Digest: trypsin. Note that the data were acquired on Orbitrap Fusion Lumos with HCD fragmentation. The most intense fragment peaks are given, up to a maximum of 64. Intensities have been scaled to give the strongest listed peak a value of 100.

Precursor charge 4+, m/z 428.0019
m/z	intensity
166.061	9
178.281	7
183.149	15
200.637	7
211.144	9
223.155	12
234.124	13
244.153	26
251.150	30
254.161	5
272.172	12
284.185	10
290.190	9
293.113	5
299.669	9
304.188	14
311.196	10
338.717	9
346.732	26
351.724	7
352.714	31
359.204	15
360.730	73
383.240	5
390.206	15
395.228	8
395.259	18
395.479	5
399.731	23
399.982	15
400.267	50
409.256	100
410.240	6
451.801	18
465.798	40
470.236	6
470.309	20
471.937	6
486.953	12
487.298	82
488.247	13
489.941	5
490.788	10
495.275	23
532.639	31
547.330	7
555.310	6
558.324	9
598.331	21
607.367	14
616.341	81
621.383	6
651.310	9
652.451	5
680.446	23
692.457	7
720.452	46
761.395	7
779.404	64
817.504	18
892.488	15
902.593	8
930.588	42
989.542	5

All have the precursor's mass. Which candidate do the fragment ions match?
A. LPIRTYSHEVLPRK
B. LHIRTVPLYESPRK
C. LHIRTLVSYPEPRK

Option B.

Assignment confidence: 99%
Ion assignments: internal PL-CO (183.149), y3^2 (200.637), internal PL (211.144), a2 (223.155), y4^2 (244.153), b2 (251.150), internal PR (254.161), internal YE (293.113), y5-H2O^2 (299.669), b5^2 (311.196), b6-H2O^2 (351.724), b6^2 (360.730), y3-NH3 (383.240), y6^2 (390.206), y13^4 (399.731), y13^4 M+1 (399.982), y3 (400.267), b7^2 (409.256), b8^2 (465.798), internal ESPR (470.236), internal IRTV (470.309), y12^3 (486.953), y4 (487.298), y8^2 (495.275), y13^3 (532.639), b9^2 (547.330), y5-H2O (598.331), y5 (616.341), b5 (621.383), a6 (692.457), b6 (720.452), y6-H2O (761.395), y6 (779.404), b7 (817.504), y7 (892.488), a8 (902.593), b8 (930.588), y8 (989.542)